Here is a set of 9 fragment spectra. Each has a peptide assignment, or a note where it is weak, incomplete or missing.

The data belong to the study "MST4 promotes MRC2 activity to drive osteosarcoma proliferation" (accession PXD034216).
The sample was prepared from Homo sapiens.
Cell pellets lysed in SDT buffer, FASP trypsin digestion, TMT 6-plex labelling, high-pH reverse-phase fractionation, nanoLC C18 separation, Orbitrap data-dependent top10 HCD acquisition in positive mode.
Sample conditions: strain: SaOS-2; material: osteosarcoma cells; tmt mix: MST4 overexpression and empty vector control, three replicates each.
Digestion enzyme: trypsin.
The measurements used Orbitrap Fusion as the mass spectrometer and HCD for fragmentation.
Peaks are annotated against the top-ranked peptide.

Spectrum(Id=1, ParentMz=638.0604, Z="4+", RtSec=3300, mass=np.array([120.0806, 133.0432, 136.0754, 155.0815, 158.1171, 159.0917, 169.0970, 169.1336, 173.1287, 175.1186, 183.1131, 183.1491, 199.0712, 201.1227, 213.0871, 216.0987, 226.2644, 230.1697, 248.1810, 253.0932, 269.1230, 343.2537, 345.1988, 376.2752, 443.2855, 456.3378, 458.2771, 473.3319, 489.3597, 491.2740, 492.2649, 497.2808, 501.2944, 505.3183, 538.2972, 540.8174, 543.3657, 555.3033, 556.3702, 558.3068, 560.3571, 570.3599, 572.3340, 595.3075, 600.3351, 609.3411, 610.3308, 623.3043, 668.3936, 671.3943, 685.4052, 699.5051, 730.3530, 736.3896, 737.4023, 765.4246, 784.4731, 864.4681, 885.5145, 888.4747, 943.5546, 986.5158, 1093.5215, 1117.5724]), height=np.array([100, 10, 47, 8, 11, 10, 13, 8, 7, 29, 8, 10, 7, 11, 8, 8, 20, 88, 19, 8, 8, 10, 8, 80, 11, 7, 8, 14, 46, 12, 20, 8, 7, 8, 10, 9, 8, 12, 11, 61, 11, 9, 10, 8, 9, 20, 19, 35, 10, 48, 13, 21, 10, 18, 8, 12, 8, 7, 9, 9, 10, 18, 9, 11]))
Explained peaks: 175.1186 [y1 +R], 538.2972 [y4 +SIY], 609.3411 [y5 +A], 765.4246 [y7 +GV], 345.1988 [b1 +(tmt)-D], 492.2649 [b2 +F], 623.3043 [b3 +M], 736.3896 [b4 +I], 1093.5215 [b8], 595.3075 [a3], 216.0987 [internal GTG], 120.0806 [immonium F], 136.0754 [immonium Y], 230.1697 [intact tag]
Putative peptide: (tmt)-DFMIQGGDFVN(deam)GDGTGVASIYR - 0.85

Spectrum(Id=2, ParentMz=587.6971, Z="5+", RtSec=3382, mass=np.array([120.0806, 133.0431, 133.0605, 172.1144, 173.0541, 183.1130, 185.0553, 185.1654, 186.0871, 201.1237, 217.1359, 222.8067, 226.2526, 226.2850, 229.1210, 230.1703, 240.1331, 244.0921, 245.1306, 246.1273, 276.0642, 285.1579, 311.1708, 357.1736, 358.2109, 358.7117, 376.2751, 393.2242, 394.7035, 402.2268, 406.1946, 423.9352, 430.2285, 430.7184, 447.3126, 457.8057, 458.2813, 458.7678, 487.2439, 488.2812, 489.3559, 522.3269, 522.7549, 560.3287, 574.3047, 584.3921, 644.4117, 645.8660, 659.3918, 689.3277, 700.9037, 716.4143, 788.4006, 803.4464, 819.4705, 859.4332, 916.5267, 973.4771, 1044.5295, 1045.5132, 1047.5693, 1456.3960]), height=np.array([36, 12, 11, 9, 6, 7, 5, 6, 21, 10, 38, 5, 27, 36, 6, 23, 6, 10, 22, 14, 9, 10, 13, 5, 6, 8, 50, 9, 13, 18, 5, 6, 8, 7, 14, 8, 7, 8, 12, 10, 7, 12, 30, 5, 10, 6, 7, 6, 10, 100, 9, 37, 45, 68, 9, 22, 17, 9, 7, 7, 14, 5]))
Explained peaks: 376.2751 [y1 +K(tmt)], 447.3126 [y2 +A], 659.3918 [y4 +ET(-h2o)], 716.4143 [y5 +G], 358.7117 [y5++], 803.4464 [y6 +S], 402.2268 [y6++], 916.5267 [y7 +L], 458.7678 [y7++], 1047.5693 [y8 +M], 574.3047 [b4], 689.3277 [b5 +D], 788.4006 [b6 +V], 859.4332 [b7 +A], 973.4771 [b8 +N], 393.2242 [y6-H2O++], 173.0541 [internal DG], 183.1130 [internal LS-H2O], 186.0871 [internal AN], 201.1237 [internal LS], 217.1359 [internal IM-CO], 244.0921 [internal DGA], 245.1306 [internal IM], 276.0642 [internal DC(cam)], 285.1579 [internal VAN], 357.1736 [internal LDGA], 133.0431 [immonium C(cam)], 230.1703 [intact tag]
Putative peptide: (tmt)-AEGSDVANAVLDGADC(cam)IMLSGET(-h2o)AK(tmt) - 0.70; or (tmt)-AEGSDVANAVLDGADC(cam)IMLSGE(-h2o)TAK(tmt) - 0.20

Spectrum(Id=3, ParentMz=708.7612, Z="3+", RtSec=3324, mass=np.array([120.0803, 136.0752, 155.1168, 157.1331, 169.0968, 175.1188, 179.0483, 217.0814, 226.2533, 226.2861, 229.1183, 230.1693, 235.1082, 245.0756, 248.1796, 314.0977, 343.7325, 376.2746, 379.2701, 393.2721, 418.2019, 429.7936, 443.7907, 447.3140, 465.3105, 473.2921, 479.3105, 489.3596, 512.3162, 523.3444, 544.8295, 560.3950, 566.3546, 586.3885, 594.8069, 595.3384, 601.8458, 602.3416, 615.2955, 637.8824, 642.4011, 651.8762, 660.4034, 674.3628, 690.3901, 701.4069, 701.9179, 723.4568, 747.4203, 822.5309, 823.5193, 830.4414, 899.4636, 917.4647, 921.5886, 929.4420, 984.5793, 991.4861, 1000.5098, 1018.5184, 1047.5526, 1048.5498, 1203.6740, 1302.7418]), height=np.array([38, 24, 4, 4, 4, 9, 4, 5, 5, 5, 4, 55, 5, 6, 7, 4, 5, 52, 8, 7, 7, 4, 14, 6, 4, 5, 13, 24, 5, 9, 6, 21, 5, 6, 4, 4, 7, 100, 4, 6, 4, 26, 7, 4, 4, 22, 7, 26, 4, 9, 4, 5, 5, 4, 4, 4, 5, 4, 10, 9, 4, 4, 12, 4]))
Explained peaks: 376.2746 [y1 +K(tmt)], 489.3596 [y2 +L], 560.3950 [y3 +A], 723.4568 [y4 +Y], 822.5309 [y5 +V], 921.5886 [y6 +V], 544.8295 [b6++], 1203.6740 [b7 +D], 602.3416 [b7++], 1302.7418 [b8 +V], 651.8762 [b8++], 701.4069 [b9++ +V], 235.1082 [internal YA], 136.0752 [immonium Y], 230.1693 [intact tag]
Putative peptide: (tmt)-K(tmt)T(-h2o)VTAM(ox)DVVYALK(tmt) - 0.45; or (tmt)-K(tmt)TVT(-h2o)AM(ox)DVVYALK(tmt) - 0.45

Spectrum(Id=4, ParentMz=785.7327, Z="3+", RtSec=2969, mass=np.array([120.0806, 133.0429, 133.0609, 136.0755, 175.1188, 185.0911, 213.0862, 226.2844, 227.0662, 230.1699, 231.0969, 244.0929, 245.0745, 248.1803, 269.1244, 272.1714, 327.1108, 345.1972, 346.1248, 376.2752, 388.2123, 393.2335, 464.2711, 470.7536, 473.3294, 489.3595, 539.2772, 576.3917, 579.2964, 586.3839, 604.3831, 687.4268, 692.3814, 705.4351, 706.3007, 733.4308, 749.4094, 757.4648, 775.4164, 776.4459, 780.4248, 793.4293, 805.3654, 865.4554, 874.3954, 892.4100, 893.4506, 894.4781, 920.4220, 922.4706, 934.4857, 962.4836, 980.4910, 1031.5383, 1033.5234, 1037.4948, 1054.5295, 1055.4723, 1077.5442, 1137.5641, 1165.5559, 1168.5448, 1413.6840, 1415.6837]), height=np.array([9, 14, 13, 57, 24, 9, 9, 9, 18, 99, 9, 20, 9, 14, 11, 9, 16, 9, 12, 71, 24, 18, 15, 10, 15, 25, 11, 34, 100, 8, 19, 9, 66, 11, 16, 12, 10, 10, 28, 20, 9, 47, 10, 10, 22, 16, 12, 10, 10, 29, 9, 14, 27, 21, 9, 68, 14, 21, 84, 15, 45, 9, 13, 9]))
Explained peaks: 376.2752 [y1 +K(tmt)], 489.3595 [y2 +L], 576.3917 [y3 +S], 705.4351 [y4 +E], 980.4910 [y6 +S(fo)C(cam)], 1077.5442 [y7 +P], 539.2772 [y7++], 393.2335 [b1 +(tmt)-Y], 464.2711 [b2 +A], 579.2964 [b3 +D], 692.3814 [b4 +L], 793.4293 [b5 +T], 922.4706 [b6 +E], 1037.4948 [b7 +D], 1165.5559 [b8 +Q], 687.4268 [y4-H2O], 962.4836 [y6-H2O], 775.4164 [b5-H2O], 894.4781 [a6], 1137.5641 [a8], 185.0911 [internal PS(fo)-CO], 213.0862 [internal PS(fo)], 227.0662 [internal ED-H2O], 231.0969 [internal TE], 244.0929 [internal DQ], 245.0745 [internal ED], 346.1248 [internal TED], 133.0429 [immonium C(cam)], 136.0755 [immonium Y], 230.1699 [intact tag]
Putative peptide: (tmt)-YADLTEDQLPS(fo)C(cam)ESLK(tmt) - 0.80; or (tmt)-YADLTEDQLPSC(cam)ES(fo)LK(tmt) - 0.10

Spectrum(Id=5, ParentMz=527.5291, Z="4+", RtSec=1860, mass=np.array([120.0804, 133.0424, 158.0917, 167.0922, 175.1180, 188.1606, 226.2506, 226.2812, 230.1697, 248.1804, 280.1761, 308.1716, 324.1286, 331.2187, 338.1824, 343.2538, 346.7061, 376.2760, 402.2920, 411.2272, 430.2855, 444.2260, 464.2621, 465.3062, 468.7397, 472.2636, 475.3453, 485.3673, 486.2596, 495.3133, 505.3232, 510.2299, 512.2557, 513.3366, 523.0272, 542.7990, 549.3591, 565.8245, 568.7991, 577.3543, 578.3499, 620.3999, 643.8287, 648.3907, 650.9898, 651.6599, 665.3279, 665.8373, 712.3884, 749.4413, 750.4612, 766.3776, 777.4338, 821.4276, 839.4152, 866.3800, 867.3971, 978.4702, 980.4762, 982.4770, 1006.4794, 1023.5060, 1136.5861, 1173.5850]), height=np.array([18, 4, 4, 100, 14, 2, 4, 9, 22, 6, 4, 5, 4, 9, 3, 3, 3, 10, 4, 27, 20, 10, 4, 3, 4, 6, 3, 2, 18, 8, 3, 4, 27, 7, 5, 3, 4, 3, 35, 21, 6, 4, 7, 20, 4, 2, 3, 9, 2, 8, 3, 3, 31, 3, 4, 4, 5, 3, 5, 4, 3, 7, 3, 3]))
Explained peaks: 175.1180 [y1 +R], 346.7061 [y3++ +C(cam)K(tmt)], 411.2272 [y4++ +E], 468.7397 [y5++ +D], 1023.5060 [y6 +S], 512.2557 [y6++], 1136.5861 [y7 +I], 568.7991 [y7++], 665.8373 [y8++ +H(cam)], 444.2260 [y8+++], 839.4152 [y11++ +FAE], 331.2187 [b1 +(tmt)-T], 430.2855 [b2 +V], 577.3543 [b3 +F], 648.3907 [b4 +A], 777.4338 [b5 +E], 486.2596 [b6++ +H(cam)], 542.7990 [b7++ +I], 643.8287 [b9++ +SD], 158.0917 [y1-NH3], 1006.4794 [y6-NH3], 402.2920 [a2], 549.3591 [a3], 749.4413 [a5], 523.0272 [parent-H2O++++], 280.1761 [internal H(cam)I-CO], 308.1716 [internal H(cam)I], 324.1286 [internal EH(cam)], 510.2299 [internal H(cam)ISD], 120.0804 [immonium F], 133.0424 [immonium C(cam)], 230.1697 [intact tag]
Putative peptide: (tmt)-TVFAEH(cam)ISDEC(cam)K(tmt)R - 0.90

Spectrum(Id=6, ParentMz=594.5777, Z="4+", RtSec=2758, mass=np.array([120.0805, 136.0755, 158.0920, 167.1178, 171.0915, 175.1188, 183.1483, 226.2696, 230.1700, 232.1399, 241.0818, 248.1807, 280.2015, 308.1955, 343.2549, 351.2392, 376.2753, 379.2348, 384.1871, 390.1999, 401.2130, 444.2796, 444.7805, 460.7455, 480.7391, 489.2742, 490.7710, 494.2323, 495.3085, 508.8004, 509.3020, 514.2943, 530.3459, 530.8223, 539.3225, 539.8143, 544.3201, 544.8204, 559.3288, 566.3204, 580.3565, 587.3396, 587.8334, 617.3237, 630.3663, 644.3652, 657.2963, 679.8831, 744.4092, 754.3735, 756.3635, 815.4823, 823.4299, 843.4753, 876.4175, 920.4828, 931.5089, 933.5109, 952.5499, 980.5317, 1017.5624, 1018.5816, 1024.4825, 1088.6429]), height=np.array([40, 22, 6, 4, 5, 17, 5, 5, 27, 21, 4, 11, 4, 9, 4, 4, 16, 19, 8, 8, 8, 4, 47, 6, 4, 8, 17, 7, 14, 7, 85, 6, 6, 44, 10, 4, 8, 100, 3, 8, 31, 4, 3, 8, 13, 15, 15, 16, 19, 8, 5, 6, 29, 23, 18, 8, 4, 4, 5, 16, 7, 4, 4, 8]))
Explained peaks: 175.1188 [y1 +R], 401.2130 [y3 +PE], 514.2943 [y4 +I], 823.4299 [y7 +PT(-h2o)E], 920.4828 [y8 +P], 460.7455 [y8++], 630.3663 [b4], 744.4092 [b5 +N], 843.4753 [b6 +V], 980.5317 [b7 +H], 490.7710 [b7++], 644.3652 [b10++ +PPI], 679.8831 [b11++ +A], 931.5089 [b16++], 158.0920 [y1-NH3], 384.1871 [y3-NH3], 815.4823 [a6], 308.1955 [internal PPI], 379.2348 [internal PPIA], 230.1700 [intact tag]
Putative peptide: (tmt)-ASLENVHPPIAPPPT(-h2o)EIPER - 0.65; or (tmt)-ASLENVHPPIAPPPTE(-h2o)IPER - 0.20

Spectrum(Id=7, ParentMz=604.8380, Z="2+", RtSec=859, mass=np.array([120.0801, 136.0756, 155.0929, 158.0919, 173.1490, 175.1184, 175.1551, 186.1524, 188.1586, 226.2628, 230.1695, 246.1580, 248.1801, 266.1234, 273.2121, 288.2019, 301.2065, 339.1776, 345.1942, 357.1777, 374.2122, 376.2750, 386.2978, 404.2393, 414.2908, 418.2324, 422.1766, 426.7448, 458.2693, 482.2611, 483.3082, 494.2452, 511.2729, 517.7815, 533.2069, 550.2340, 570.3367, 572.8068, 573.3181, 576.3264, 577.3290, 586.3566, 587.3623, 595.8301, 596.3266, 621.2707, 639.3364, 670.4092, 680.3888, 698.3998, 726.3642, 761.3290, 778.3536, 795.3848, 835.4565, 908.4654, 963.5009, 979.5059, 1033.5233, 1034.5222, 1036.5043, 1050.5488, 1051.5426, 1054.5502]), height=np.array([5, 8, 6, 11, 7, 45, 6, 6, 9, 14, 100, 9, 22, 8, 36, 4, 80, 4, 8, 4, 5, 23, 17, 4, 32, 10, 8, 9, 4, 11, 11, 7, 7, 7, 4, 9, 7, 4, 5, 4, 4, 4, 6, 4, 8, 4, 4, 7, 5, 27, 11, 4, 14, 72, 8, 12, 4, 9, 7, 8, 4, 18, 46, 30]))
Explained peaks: 175.1184 [y1 +R], 246.1580 [y2 +A], 374.2122 [y3 +Q], 511.2729 [y4 +H], 639.3364 [y5 +Q], 726.3642 [y6 +S], 795.3848 [y7 +S(-h2o)], 908.4654 [y8 +L], 301.2065 [b1 +(tmt)-A], 414.2908 [b2 +L], 483.3082 [b3 +S(-h2o)], 570.3367 [b4 +S], 698.3998 [b5 +Q], 835.4565 [b6 +H], 418.2324 [b6++], 482.2611 [b7++ +Q], 517.7815 [b8++ +A], 158.0919 [y1-NH3], 494.2452 [y4-NH3], 778.3536 [y7-NH3], 680.3888 [b5-H2O], 273.2121 [a1], 386.2978 [a2], 670.4092 [a5], 595.8301 [parent-H2O++], 596.3266 [parent-NH3++], 266.1234 [internal QH], 422.1766 [internal S(-h2o)SQH], 230.1695 [intact tag]
Putative peptide: (tmt)-ALS(-h2o)SQHQAR - 0.90

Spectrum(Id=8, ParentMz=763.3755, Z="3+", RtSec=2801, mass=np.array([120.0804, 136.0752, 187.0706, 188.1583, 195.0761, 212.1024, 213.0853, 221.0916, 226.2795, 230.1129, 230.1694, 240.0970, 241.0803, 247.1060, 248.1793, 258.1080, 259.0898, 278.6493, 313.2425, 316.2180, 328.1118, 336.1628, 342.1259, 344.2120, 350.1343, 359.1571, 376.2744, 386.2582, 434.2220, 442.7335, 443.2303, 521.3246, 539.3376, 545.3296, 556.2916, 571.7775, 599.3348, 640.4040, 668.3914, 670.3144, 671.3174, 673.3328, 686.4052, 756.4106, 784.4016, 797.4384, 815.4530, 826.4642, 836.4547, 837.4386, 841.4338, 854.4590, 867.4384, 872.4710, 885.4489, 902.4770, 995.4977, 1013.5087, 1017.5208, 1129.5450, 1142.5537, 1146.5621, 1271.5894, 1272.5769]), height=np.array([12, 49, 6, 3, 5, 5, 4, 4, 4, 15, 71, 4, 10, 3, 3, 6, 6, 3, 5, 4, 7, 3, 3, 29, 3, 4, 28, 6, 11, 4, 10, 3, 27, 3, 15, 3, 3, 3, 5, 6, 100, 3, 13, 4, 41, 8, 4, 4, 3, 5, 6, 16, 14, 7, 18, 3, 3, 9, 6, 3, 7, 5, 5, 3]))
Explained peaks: nothing assigned
Putative peptide: unknown

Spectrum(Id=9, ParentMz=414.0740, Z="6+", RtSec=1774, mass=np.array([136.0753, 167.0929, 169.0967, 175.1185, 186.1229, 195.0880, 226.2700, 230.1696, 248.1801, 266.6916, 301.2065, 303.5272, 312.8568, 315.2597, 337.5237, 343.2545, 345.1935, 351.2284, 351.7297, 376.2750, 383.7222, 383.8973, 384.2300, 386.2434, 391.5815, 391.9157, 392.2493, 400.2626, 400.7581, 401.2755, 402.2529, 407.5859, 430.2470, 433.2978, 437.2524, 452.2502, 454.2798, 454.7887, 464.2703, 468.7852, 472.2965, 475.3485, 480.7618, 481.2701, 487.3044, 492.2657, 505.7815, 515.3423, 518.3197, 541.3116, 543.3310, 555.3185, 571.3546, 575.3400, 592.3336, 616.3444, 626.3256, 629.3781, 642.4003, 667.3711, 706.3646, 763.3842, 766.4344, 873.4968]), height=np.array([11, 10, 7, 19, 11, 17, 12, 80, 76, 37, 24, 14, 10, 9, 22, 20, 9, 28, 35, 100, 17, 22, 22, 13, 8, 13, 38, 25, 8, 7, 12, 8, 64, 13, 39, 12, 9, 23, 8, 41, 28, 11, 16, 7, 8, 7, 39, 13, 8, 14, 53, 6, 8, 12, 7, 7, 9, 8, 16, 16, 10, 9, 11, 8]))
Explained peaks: 376.2750 [y1 +K(tmt)], 433.2978 [y2 +G], 667.3711 [y4 +D(-h2o)H], 766.4344 [y5 +V], 383.7222 [y5++], 452.2502 [y6++ +H], 480.7618 [y7++ +G], 616.3444 [y10++ +GTI], 345.1935 [b1 +(tmt)-D], 351.7297 [b2++ +K(tmt)], 400.2626 [b3++ +P], 468.7852 [b4++ +H], 312.8568 [b4+++], 518.3197 [b5++ +V], 575.3400 [b6++ +N], 383.8973 [b6+++], 230.1696 [intact tag], 384.2300 [b6+++ isotope]
Putative peptide: (tmt)-DK(tmt)PHVNVGTIGHVD(-h2o)HGK(tmt) - 0.85